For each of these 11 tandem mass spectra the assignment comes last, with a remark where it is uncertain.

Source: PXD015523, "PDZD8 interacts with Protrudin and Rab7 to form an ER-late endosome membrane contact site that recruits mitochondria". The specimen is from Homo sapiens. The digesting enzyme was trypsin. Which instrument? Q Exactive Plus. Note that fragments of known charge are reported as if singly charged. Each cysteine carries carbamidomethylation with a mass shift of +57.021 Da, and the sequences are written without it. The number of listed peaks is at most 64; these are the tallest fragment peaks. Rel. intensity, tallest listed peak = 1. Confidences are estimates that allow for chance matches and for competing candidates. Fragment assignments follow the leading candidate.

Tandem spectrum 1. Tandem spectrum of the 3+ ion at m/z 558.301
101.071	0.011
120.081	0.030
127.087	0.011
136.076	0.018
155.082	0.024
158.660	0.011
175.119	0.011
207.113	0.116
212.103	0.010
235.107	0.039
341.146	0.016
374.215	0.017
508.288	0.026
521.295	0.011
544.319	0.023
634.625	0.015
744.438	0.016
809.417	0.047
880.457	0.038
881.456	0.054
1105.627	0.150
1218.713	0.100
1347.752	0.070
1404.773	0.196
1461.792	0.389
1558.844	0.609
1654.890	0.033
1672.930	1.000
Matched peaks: {"imm(Q)": 101.071, "internal GP-CO": 127.087, "internal GP": 155.082, "y1": 175.119, "b3": 212.103, "internal PGGE": 341.146, "y11": 1105.627, "y12": 1218.713, "y13": 1347.752, "y14": 1404.773, "y15": 1461.792, "y16": 1558.844}
Rank 1: GGPGGELPRGPQAGLGPR
Chance of being right: 0.90
PTMs: none
Elemental formula: C71H117N25O22
From protein: Isoform 7 of Eukaryotic translation initiation factor 4 gamma 1 (EIF4G1, Q04637-7)
Location: 490-507
Observed mass: 1671.881 Da

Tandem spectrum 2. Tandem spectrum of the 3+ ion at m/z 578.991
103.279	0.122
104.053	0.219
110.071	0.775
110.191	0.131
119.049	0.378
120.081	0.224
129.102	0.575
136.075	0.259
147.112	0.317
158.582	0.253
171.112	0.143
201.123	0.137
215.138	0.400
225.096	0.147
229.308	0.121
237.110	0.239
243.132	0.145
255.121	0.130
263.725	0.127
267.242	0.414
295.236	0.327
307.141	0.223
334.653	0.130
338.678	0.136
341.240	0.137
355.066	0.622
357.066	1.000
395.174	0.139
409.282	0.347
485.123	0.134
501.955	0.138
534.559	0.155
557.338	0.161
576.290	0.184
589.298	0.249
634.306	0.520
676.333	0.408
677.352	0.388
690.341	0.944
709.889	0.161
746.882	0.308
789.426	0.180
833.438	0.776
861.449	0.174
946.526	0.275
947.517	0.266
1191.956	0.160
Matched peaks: {"imm(F)": 120.081, "y1-H2O": 129.102, "y1": 147.112, "y2": 307.141, "b7²⁺": 338.678, "b7": 676.333, "y6": 677.352, "b8": 789.426, "y8": 833.438, "y9": 946.526}
Rank 1: SKFGANAILGVSLAVCK
Chance of being right: 0.90
PTMs: only the fixed ones
Elemental formula: C77H131N21O22S
Observed mass: 1733.951 Da

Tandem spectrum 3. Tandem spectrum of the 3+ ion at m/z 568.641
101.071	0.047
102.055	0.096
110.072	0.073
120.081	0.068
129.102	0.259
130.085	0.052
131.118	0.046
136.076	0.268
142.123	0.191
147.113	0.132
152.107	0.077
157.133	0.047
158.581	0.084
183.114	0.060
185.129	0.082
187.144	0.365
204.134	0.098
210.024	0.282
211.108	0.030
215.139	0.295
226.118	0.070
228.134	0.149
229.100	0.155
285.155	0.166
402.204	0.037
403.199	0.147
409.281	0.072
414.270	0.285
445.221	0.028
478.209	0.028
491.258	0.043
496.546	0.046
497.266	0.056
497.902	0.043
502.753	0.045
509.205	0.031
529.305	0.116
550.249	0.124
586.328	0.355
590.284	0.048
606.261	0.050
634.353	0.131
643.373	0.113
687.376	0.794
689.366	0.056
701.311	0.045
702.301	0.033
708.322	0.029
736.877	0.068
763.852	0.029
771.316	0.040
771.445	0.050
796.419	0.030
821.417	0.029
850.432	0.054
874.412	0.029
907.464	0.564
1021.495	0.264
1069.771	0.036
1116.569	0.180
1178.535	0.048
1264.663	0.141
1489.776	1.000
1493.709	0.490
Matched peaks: {"imm(Q)": 101.071, "imm(H)": 110.072, "y1-H2O": 129.102, "y1-NH3": 130.085, "y1": 147.113, "a2": 187.144, "y2": 204.134, "b2": 215.139, "y4": 414.270, "y13³⁺": 497.266, "internal PQHDQ": 606.261, "y6": 643.373, "y13-NH3²⁺": 736.877, "y11": 1264.663, "y13": 1489.776}
Rank 1: LTPQHDQIQTQPLGK
Chance of being right: 0.99
PTMs: none
Elemental formula: C74H122N22O24
From protein: mRNA-decapping enzyme 1A (DCP1A, Q9NPI6)
Location: 400-414
Observed mass: 1702.901 Da

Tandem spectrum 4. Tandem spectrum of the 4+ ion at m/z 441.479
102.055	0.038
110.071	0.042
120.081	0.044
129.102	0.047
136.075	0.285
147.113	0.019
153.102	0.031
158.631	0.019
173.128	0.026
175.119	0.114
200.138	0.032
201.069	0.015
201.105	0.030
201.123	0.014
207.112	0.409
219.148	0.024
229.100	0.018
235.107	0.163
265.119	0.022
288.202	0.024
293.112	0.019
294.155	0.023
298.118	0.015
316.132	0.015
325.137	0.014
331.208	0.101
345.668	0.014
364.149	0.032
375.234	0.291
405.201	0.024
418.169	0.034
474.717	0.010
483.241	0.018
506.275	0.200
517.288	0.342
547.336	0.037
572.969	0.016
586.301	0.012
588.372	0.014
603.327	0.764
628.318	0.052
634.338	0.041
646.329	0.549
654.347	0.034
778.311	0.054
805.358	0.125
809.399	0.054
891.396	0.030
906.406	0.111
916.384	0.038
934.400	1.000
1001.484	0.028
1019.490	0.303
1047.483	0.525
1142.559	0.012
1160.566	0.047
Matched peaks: {"imm(E)": 102.055, "imm(H)": 110.071, "a2": 129.102, "internal SI-CO": 173.128, "y1": 175.119, "internal PM-CO": 201.105, "internal SI": 201.123, "internal PM": 229.100, "y2": 288.202, "b3": 294.155, "internal PMS": 316.132, "b7²⁺": 345.668, "y3": 375.234, "y4": 506.275, "y5-NH3": 586.301, "y5": 603.327, "b8": 805.358, "a9": 906.406, "b9-H2O": 916.384, "b9": 934.400, "a10": 1019.490, "b10": 1047.483, "b11-H2O": 1142.559, "b11": 1160.566}
Rank 1: VGHSTAHDEIIPMSIR
Chance of being right: 0.99
PTMs: none
Elemental formula: C75H123N23O24S
From protein: Malectin (MLEC, Q14165)
Location: 159-174
Observed mass: 1761.887 Da

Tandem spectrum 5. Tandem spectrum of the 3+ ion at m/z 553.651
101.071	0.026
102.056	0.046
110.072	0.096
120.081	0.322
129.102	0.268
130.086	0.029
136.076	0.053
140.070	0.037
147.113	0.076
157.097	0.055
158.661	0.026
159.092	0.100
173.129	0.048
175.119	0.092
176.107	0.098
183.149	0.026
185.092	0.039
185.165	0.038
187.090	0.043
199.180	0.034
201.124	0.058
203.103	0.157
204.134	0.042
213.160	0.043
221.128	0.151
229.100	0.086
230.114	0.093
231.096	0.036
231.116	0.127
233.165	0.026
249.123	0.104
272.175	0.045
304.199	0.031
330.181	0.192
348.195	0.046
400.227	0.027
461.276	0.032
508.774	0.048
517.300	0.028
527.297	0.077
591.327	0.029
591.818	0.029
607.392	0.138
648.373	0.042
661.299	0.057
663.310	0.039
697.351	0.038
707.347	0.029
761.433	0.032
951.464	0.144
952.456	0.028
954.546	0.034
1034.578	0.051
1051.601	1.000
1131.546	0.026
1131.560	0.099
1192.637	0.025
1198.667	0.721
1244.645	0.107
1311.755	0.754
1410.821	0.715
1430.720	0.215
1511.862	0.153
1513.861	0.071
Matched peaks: {"imm(F)": 120.081, "internal PS-CO": 157.097, "internal TV-CO": 173.129, "y1": 175.119, "internal PS": 185.092, "internal VL-CO": 185.165, "internal TV": 201.124, "internal VL": 213.160, "a2": 221.128, "b2-H2O": 231.116, "b2": 249.123, "b3-H2O": 330.181, "b3": 348.195, "b4": 461.276, "y10-H2O²⁺": 517.300, "y11-NH3²⁺": 591.327, "y9": 954.546, "y10-NH3": 1034.578, "y10": 1051.601, "y11": 1198.667, "y12": 1311.755, "y13": 1410.821, "y14": 1511.862}
Rank 1: FTVLFPSGTPLPARR
Chance of being right: 0.99
PTMs: none
Elemental formula: C78H123N21O19
From protein: Heat shock 70 kDa protein 14 (HSPA14, Q0VDF9)
Location: 412-426
Observed mass: 1657.931 Da

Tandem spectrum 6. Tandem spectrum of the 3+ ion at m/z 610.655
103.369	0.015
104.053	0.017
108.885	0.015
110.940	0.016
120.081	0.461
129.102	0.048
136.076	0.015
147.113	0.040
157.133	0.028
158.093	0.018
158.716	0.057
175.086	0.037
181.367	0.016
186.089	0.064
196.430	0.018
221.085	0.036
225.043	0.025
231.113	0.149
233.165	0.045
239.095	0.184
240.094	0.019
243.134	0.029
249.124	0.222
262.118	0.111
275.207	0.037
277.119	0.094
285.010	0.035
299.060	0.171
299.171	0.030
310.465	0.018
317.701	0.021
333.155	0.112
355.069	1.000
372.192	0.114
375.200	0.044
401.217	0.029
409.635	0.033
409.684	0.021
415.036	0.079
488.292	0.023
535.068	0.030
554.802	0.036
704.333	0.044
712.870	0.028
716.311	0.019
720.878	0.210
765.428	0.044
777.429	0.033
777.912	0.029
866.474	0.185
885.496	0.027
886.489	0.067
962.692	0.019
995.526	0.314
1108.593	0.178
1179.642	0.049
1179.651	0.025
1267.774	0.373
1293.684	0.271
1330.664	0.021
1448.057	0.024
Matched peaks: {"imm(M)": 104.053, "imm(F)": 120.081, "y1-H2O": 129.102, "imm(Y)": 136.076, "y1": 147.113, "internal NA-CO": 158.093, "internal NA": 186.089, "internal IE": 243.134, "a2": 249.124, "internal FN": 262.118, "y2": 275.207, "b2": 277.119, "internal NAI": 299.171, "y5²⁺": 317.701, "internal FNA": 333.155, "b3-H2O": 372.192, "internal LFN": 375.200, "y9²⁺": 554.802, "b6-H2O": 704.333, "y12²⁺": 720.878, "y6": 765.428, "y13²⁺": 777.429, "y7": 866.474, "y8": 995.526, "y9": 1108.593, "y10": 1179.642, "y11": 1293.684}
Rank 1: EFLFNAIETMPYVKK
Chance of being right: 0.99
PTMs: none
Elemental formula: C87H132N18O23S
From protein: Ribonucleoside-diphosphate reductase subunit M2 B (RRM2B, Q7LG56)
Location: 153-167
Observed mass: 1828.943 Da

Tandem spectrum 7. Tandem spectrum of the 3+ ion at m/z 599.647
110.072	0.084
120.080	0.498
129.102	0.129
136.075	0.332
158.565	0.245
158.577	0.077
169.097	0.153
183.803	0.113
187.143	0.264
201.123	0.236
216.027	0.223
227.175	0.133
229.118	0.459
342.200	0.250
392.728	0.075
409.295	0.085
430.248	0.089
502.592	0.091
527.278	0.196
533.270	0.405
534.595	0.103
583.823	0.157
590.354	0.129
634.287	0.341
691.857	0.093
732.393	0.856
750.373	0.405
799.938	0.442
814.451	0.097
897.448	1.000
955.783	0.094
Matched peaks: {"imm(F)": 120.080, "y1-H2O": 129.102, "imm(Y)": 136.075, "internal PA": 169.097, "a2": 201.123, "internal LL": 227.175, "b2": 229.118, "b3": 342.200, "y10²⁺": 533.270, "y6": 590.354, "b6": 732.393, "y7": 750.373, "y8": 897.448}
Rank 1: VELLYNPAFCSLATAK
Chance of being right: 0.90
PTMs: only the fixed ones
Elemental formula: C82H129N19O24S
From protein: Complement C3 (C3, Q2UVX4)
Location: 863-878
Observed mass: 1795.919 Da

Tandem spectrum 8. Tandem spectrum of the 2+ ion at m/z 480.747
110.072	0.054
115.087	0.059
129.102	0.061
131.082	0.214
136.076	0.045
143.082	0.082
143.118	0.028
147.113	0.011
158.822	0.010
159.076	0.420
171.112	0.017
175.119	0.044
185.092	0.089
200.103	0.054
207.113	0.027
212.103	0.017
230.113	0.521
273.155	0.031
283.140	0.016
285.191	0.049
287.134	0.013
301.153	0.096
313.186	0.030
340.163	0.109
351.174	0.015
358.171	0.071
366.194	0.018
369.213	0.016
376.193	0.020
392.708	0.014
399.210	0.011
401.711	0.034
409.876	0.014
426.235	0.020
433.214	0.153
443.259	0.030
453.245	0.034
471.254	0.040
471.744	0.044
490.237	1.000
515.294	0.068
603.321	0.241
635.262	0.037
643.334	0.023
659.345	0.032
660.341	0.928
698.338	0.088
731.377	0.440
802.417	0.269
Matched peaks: {"internal AA-CO": 115.087, "a2": 131.082, "internal AA": 143.082, "internal GL-CO": 143.118, "b2": 159.076, "internal GL": 171.112, "y1": 175.119, "internal AAG": 200.103, "b3-H2O": 212.103, "b3": 230.113, "a4": 273.155, "b4-H2O": 283.140, "b4": 301.153, "internal AAGL": 313.186, "b5-H2O": 340.163, "b5": 358.171, "y9²⁺": 366.194, "y4": 376.193, "y10-H2O²⁺": 392.708, "y10²⁺": 401.711, "y5": 433.214, "a6": 443.259, "b6-H2O": 453.245, "b6": 471.254, "p-H2O²⁺": 471.744, "y6": 490.237, "y7": 603.321, "y8": 660.341, "y9": 731.377, "y10": 802.417}
Rank 1: SAAAGLGGGGSR
Chance of being right: 0.99
PTMs: none
Elemental formula: C37H65N15O15
From protein: Oxysterol-binding protein-related protein 10 (OSBPL10, Q9BXB5)
Location: 44-55
Observed mass: 959.479 Da

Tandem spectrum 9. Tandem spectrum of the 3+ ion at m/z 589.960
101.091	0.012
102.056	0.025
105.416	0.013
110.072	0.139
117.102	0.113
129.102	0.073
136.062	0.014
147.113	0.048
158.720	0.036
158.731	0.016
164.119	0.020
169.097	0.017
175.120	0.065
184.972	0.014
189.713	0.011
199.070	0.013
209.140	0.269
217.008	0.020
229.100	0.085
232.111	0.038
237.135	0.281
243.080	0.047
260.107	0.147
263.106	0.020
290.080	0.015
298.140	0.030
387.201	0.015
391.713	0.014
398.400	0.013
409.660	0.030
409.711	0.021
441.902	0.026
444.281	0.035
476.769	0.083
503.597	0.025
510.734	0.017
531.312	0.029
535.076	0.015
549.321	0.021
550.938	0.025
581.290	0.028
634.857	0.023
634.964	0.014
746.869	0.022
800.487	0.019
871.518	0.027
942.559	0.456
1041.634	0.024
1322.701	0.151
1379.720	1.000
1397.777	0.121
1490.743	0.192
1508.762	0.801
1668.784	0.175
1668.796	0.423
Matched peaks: {"y1-H2O": 129.102, "y1": 147.113, "a2": 232.111, "b2": 260.107, "y7²⁺": 387.201, "y14³⁺": 503.597, "y11²⁺": 581.290, "y14-H2O": 1490.743, "y14": 1508.762, "y15": 1668.796}
Rank 1: VCALYIM(+15.99)AGTVDDVPK
Chance of being right: 0.80
Observed mass: 1766.858 Da

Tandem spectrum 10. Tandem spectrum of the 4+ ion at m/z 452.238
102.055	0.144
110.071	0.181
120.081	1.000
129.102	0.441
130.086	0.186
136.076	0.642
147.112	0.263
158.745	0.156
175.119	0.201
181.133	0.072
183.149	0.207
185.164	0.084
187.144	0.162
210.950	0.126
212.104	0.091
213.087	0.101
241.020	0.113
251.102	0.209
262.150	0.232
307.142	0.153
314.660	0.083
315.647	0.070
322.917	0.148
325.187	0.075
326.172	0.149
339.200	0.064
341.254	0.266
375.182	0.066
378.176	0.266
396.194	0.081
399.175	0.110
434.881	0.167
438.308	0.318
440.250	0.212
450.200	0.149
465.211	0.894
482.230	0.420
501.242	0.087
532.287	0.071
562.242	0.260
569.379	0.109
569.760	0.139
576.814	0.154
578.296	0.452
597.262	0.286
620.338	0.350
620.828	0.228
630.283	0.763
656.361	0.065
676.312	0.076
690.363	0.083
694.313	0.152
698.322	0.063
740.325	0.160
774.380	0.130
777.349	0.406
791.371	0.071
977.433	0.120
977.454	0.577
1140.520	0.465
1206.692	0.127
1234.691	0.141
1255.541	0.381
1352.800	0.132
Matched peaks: {"imm(E)": 102.055, "y1-H2O": 129.102, "y1-NH3": 130.086, "imm(Y)": 136.076, "y1": 147.112, "internal PLD": 326.172, "b3": 341.254, "y7²⁺": 396.194, "b4": 438.308, "y10-NH3²⁺": 562.242, "y12-NH3²⁺": 676.312, "y9": 977.454, "y10": 1140.520, "y11": 1255.541}
Rank 1: KLVPLDYGEDDKNATK
Chance of being right: 0.90
PTMs: none
Elemental formula: C79H128N20O28
From protein: RNA-binding protein 25 (RBM25, P49756)
Location: 711-726
Observed mass: 1804.923 Da

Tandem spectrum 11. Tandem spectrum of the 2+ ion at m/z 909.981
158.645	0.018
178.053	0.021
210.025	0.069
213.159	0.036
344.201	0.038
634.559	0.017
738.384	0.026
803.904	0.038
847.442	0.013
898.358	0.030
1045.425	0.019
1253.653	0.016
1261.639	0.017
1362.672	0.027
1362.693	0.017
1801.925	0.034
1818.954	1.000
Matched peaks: {"b2": 213.159, "b3": 344.201, "y14²⁺": 738.384, "y15²⁺": 803.904, "y8": 847.442, "y12": 1261.639, "y13": 1362.672, "p": 1818.954}
Rank 1: VIMITGDNKGTAVAICR
Chance of being right: 0.90
PTMs: only the fixed ones
Elemental formula: C76H135N23O24S2
From protein: Sarcoplasmic/endoplasmic reticulum calcium ATPase 2 (ATP2A2, P16615)
Location: 620-636
Observed mass: 1817.947 Da